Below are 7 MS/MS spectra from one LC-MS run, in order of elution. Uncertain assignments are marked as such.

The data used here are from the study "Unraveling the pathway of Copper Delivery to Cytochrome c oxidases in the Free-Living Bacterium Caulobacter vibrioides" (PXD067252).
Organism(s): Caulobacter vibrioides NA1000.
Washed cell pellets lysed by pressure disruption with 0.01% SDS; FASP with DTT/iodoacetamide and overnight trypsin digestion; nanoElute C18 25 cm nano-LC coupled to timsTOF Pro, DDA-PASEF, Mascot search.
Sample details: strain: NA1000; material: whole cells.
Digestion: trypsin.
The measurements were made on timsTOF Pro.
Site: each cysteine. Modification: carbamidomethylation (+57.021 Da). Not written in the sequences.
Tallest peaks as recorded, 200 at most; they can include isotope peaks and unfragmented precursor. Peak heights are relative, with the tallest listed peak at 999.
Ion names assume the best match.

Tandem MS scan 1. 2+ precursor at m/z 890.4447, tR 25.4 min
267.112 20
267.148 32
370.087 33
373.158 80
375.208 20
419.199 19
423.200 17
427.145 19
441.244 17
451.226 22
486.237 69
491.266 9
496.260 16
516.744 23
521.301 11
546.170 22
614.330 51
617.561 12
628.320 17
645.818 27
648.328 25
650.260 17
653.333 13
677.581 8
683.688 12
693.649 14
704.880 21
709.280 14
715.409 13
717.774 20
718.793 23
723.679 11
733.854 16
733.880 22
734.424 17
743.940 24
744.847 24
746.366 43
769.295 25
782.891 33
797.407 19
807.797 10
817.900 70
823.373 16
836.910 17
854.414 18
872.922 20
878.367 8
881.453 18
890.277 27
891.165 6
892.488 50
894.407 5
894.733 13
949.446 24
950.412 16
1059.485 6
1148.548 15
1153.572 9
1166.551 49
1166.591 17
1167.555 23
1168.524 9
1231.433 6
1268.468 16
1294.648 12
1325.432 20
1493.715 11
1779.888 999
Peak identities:
491.266,y5
628.320,y6
854.414,y8
1166.551,y11
1294.648,y12
797.407,y15^2+
373.158,b3
486.237,b4
614.330,b5
746.366,b13^2+
419.199,y8-NH3^2+
1148.548,y11-H2O
881.453,prec-H2O^2+
1779.888,prec
1167.555,y11 13C
Leading candidate: WGELKPNTPEHMAAAK
Match confidence: 90%
Species: Caulobacter vibrioides

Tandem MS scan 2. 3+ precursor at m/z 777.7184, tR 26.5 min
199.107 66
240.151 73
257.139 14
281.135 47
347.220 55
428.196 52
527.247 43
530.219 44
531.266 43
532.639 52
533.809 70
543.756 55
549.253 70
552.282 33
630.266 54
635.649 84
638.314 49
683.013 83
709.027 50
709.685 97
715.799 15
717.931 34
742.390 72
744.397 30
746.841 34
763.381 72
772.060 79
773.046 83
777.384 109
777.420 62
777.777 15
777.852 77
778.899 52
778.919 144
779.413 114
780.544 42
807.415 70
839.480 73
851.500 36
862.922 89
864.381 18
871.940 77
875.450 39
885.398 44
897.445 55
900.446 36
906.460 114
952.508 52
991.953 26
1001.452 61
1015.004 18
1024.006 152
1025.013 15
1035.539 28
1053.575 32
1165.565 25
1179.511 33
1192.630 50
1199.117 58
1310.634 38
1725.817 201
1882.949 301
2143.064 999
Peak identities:
839.480,y8
906.460,y18^2+
1882.949,y19
2143.064,y21
746.841,b15^2+
552.282,y5-NH3
1015.004,y20-NH3^2+
Leading candidate: STPYAAQMAAEDAGKKAAEHGVK
Match confidence: 60%

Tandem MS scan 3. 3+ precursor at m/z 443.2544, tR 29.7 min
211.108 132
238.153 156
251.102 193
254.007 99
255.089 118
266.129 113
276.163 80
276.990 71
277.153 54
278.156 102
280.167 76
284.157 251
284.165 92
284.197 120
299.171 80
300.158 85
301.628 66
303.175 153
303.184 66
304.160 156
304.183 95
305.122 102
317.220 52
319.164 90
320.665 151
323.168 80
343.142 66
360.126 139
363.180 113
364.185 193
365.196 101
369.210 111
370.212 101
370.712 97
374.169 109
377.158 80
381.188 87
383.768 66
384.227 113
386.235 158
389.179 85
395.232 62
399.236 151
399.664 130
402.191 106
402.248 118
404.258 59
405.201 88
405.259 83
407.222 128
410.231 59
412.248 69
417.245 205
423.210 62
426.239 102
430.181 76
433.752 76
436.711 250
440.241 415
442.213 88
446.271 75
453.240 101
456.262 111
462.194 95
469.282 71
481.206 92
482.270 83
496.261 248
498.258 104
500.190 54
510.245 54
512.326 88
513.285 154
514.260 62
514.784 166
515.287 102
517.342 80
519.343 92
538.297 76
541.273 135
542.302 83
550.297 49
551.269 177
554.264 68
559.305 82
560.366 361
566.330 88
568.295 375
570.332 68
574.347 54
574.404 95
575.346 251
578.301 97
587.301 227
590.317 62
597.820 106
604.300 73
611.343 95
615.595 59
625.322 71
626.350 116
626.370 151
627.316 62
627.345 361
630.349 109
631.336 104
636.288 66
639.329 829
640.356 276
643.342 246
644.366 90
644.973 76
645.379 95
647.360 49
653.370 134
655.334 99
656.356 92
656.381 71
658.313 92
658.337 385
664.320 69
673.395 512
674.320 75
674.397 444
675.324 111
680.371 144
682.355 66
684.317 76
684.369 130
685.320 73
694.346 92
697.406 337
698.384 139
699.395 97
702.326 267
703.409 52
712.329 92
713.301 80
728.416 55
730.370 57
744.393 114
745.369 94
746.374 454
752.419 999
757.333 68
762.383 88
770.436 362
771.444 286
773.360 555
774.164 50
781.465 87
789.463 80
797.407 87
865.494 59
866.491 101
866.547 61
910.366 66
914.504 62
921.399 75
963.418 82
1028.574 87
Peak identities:
303.175,y2
440.241,y3
568.295,y4
639.329,y5
752.419,y6
865.494,y7
1028.574,y8
514.784,y8^2+
513.285,b9^2+
423.210,y3-NH3
551.269,y4-NH3
515.287,y8^2+ 13C
Leading candidate: LVSYLLAQHQR
Match confidence: 99%
Species: Caulobacter vibrioides

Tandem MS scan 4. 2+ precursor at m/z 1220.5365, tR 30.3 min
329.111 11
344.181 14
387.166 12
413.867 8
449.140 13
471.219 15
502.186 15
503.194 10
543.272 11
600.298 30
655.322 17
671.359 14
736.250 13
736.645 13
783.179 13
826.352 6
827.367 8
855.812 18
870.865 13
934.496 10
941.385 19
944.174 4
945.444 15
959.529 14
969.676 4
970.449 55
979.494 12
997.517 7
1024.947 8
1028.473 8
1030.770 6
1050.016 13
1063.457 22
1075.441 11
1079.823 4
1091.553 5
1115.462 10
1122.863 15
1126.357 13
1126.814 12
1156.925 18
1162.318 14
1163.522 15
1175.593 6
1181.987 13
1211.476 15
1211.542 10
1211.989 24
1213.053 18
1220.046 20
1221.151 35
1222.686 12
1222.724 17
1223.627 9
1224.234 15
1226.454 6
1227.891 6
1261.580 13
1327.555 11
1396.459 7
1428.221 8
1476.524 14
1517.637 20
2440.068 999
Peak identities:
543.272,y5
600.298,y6
1163.522,y23^2+
387.166,b5
502.186,b6
826.352,b9
941.385,b10
1211.542,prec-H2O^2+
2440.068,prec
503.194,b6 13C
Leading candidate: GGGQSDPNLDCPGANLTDAGPPSDK
Match confidence: 90%
Species: Caulobacter vibrioides

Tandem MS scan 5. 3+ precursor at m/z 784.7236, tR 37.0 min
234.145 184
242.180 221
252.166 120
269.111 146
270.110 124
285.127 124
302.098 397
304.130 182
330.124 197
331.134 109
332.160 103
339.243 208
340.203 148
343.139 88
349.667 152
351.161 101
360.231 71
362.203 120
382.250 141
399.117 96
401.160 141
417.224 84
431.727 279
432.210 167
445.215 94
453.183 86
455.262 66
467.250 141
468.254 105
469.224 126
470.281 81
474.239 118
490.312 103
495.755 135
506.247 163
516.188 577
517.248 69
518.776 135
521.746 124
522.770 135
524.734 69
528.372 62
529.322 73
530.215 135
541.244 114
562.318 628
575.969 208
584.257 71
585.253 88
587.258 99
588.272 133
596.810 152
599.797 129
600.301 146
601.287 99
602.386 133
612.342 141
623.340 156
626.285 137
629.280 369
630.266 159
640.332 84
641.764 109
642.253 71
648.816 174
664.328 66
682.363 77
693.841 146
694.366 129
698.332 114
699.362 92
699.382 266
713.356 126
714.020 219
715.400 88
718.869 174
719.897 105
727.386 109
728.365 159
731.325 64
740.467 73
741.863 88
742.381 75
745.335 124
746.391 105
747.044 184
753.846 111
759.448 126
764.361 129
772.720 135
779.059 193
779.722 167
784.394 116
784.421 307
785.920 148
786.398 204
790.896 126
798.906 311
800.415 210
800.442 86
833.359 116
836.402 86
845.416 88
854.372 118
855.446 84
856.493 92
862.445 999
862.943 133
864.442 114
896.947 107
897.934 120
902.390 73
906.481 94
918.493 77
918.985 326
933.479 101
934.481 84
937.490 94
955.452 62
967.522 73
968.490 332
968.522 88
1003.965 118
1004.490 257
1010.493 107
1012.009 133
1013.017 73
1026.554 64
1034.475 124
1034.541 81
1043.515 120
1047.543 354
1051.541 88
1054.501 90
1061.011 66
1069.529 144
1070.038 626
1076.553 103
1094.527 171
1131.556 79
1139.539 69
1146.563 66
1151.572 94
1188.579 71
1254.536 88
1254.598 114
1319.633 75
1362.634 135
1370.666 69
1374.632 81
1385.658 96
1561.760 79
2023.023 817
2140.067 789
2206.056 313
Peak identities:
234.145,y2
562.318,y5
699.382,y6
862.445,y7
431.727,y7^2+
933.479,y8
467.250,y8^2+
1034.541,y9
1254.598,y11
1385.658,y12
918.985,y16^2+
2023.023,y18
1012.009,y18^2+
1069.529,y19^2+
713.356,y19^3+
330.124,b3
401.160,b4
516.188,b5
629.280,b6
967.522,b9
2206.056,b20
682.363,y6-NH3
845.416,y7-NH3
1061.011,y19-NH3^2+
836.402,b8-H2O
1094.527,b20-H2O^2+
779.059,prec-NH3^3+
302.098,internal-DAD
453.183,internal-MGYT
470.281,internal-KPLM
934.481,y8 13C
968.522,b9 13C
Leading candidate: DVDADIKPLMGYTAYHSQLSK
Match confidence: 99%
Species: Caulobacter vibrioides

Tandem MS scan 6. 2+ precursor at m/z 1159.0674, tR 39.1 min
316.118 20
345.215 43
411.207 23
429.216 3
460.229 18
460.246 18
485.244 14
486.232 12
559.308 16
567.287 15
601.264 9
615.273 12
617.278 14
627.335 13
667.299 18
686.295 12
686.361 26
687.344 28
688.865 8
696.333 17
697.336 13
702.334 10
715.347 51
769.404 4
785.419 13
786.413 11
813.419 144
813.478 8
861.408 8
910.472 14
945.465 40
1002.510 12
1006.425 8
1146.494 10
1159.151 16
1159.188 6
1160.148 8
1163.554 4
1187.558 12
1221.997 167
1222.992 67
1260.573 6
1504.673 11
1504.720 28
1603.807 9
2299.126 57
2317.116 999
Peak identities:
345.215,y3
460.246,y4
559.308,y5
1187.558,y11
1504.720,y14
1603.807,y15
429.216,b3
615.273,b5
813.419,b7
910.472,b8
667.299,y12-NH3^2+
411.207,b3-H2O
696.333,b6-H2O
785.419,a7
2317.116,prec
697.336,b6-H2O 13C
Leading candidate: EWLEGVVPGYAGAEHYVDTPK
Match confidence: 90%
Species: Caulobacter vibrioides

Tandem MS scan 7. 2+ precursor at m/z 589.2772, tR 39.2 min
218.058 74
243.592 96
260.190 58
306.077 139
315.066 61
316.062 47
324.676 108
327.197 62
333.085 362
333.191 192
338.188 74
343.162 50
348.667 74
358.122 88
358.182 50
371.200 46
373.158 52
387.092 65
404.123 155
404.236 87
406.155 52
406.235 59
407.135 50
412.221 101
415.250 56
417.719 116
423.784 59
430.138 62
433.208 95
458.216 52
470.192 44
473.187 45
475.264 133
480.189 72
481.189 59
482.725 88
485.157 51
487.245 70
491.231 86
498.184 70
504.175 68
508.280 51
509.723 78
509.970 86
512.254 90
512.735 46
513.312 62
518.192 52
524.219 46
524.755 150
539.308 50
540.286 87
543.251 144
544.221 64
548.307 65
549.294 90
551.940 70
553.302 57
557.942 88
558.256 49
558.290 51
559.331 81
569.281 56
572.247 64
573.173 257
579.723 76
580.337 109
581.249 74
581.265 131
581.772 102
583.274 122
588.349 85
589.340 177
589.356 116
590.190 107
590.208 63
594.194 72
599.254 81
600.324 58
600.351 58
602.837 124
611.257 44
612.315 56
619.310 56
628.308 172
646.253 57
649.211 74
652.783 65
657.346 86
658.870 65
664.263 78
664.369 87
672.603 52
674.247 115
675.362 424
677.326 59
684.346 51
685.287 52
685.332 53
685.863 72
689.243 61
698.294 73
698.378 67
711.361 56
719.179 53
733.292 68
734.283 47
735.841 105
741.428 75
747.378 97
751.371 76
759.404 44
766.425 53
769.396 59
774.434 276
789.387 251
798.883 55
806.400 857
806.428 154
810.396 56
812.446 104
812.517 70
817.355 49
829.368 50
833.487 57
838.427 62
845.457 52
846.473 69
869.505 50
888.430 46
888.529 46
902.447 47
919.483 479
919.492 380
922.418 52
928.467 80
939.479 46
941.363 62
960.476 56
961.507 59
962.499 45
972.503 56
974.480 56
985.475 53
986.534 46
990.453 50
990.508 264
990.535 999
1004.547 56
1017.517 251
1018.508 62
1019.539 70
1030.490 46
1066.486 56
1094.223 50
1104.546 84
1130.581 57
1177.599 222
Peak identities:
333.191,y2
404.236,y3
475.264,y4
774.434,y6
845.457,y7
960.476,y8
1017.517,y9
218.058,b2
333.085,b3
404.123,b4
685.287,b6-H2O
Leading candidate: CGDAWLAAWK
Match confidence: 90%
Species: Caulobacter vibrioides